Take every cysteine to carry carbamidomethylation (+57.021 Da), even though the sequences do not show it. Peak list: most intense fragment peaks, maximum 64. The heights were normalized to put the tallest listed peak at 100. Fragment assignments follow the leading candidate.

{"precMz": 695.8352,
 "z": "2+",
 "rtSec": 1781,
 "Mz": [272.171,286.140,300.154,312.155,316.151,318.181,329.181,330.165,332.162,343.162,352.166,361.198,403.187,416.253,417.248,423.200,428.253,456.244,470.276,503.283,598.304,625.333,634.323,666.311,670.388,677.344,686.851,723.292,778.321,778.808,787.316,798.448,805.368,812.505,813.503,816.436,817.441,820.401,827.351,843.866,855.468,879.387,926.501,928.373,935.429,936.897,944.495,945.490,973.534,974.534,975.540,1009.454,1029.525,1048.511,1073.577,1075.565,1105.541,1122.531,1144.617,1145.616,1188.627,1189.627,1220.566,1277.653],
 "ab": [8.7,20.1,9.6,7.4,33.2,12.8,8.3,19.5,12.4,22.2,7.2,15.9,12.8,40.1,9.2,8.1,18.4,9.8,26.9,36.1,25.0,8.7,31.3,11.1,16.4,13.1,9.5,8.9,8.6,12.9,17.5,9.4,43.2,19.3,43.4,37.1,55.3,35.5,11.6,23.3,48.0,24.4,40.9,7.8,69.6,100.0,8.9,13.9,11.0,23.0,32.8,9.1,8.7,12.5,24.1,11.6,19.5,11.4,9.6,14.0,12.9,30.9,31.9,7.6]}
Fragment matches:
| m/z | ion |
|---|---|
| 416.253 | y4 |
| 503.283 | y5 |
| 634.323 | y6 |
| 820.401 | y7 |
| 935.429 | y8 |
| 1048.511 | y9 |
| 1105.541 | y10 |
| 1220.566 | y11 |
| 286.140 | b3 |
| 343.162 | b4 |
| 456.244 | b5 |
| 428.253 | a5 |
Proposed sequence: GIDGLDWMSPATK
How sure: near certain
PTMs: none
Matched intensity: 25%
Order not fixed by the main ion series: G1-I2, P10-K13

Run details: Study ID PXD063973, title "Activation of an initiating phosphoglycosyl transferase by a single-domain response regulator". Organism of origin: Myxococcus xanthus DK 1622. Digest: trypsin. The instrument was Orbitrap Exploris 480, and the fragmentation method was HCD.